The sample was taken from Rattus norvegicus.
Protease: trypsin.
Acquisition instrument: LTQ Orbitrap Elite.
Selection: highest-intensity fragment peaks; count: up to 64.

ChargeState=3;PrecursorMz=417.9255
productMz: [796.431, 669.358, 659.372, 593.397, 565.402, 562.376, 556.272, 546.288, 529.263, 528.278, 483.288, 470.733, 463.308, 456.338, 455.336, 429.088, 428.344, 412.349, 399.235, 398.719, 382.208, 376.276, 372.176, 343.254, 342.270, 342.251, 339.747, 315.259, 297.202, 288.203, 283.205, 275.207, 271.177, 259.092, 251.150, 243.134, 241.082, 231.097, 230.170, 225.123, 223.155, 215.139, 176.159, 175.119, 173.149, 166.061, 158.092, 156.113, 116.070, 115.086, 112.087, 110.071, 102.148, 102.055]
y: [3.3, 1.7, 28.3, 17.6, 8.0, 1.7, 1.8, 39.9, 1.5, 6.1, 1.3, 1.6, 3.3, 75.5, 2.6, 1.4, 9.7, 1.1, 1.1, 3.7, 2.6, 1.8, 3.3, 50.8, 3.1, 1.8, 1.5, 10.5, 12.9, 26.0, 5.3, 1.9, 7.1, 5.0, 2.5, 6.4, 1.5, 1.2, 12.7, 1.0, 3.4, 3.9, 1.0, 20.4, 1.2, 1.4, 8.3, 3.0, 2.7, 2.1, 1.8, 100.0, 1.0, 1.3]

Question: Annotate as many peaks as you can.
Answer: y1 175.119, y2 288.203, y4 546.288, y5 659.372, y6 796.431, y6(2+) 398.719, b1 343.254, b2 456.338, b3 593.397, b3(2+) 297.202, y1-NH3 158.092, y2-NH3 271.177, y3-H2O 399.235, y4-H2O 528.278, y4-NH3 529.263, a1 315.259, a2 428.344, a3 565.402, internal IE-CO 215.139, internal LH-CO 223.155, internal IE-H2O 225.123, internal EE-CO 231.097, internal EE-H2O 241.082, internal IE 243.134, internal LH 251.150, internal EE 259.092, internal IEE 372.176, imm(E) 102.055, imm(H) 110.071, imm(R-NH3) 112.087, whole tag 230.170

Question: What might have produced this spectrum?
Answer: (tmt)-LLHIEELR (0.99)

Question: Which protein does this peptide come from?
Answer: RNA transcription, translation and transport factor protein (Rtraf, Q6QI16), residues 258 to 265; number of other genes with the same peptide: 1.

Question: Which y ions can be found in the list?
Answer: y1, y2, y4, y5 and y6.

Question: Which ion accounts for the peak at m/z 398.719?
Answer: The identity of the m/z 398.719 peak is y6(2+): the last 6 residues (HIEELR), charge 2+.